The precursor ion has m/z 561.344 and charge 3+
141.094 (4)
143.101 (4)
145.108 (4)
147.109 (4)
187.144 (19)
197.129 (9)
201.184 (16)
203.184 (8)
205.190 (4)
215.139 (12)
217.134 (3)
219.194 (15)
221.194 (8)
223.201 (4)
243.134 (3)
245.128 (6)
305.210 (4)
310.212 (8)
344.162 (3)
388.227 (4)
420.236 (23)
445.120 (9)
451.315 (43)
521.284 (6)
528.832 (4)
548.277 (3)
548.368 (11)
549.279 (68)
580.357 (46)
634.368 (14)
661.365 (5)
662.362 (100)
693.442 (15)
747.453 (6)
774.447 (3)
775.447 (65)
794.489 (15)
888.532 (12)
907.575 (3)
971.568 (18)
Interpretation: (itraq8)-DEILLTLEK(itraq8)
Probability correct: 99%
Chemical formula: C62[13C]14H132N16[15N]2O23
Theoretical neutral mass: 1681.0123 Da
Backbone bonds with an ion: 8 of 8
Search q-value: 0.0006
Protein match: Mitochondrial-processing peptidase subunit alpha (Pmpca, P20069)
Order taken from the database: none
Marked peaks:
y1 451.315
y2 580.357
y3 693.442
y4 794.489
y5 907.575
b1 420.236
b2 549.279
b3 662.362
b4 775.447
b5 888.532
b6-H2O 971.568
a2 521.284
a3 634.368
a4 747.453
int LT-CO 187.144
int LT-H2O 197.129
int LT 215.139
int EI 243.134
whole tag 305.210

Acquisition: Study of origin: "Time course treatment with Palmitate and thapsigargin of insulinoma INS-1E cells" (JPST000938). Sampled organism(s): Rattus rattus. Sample conditions: material: INS-1E insulinoma cells; strain: INS-1E. Proteins were cut into peptides with trypsin. Spectra from LTQ Orbitrap Velos, fragmentation method HCD.